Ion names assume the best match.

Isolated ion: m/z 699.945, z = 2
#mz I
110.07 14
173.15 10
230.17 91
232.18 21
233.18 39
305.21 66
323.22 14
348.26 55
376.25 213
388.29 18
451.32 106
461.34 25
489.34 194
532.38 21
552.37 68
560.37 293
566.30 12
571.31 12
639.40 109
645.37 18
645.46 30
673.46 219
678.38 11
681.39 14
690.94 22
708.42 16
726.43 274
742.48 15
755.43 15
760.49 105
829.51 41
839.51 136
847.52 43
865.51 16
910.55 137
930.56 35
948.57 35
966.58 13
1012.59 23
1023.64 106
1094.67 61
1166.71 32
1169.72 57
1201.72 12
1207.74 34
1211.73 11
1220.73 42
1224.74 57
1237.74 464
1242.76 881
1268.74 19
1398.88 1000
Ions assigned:
451.32	y1
552.37	y2
639.40	y3
726.43	y4
839.51	y5
910.55	y6
1023.64	y7
376.25	b1
489.34	b2
560.37	b3
673.46	b4
760.49	b5
847.52	b6
948.57	b7
708.42	y4-H2O
742.48	b5-H2O
829.51	b6-H2O
930.56	b7-H2O
348.26	a1
461.34	a2
532.38	a3
645.46	a4
690.94	precursor-H2O++
1398.88	precursor
305.21	whole tag
Call: [TMTpro]-ALAISSTK[TMTpro] [very high, 99%]
PTMs: a TMTpro tag on the N-terminus and a TMTpro tag on K8
Molecular formula: C50[13C]14H113N11[15N]4O18
Protein: 3-oxoacyl-[acyl-carrier-protein] synthase, mitochondrial (Oxsm, G3V6R7)
Protein's organism: Rattus norvegicus
Observed mass: 1397.875 Da
Order not fixed by the main ion series: none

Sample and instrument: Taxon: Rattus norvegicus. Recorded for this sample: material: hippocampus; time: young adult (8 weeks old at start); tmt mix: ethanol gavage and water gavage rats; fraction: 16. Protease used: trypsin. Source instrument: Q Exactive HF.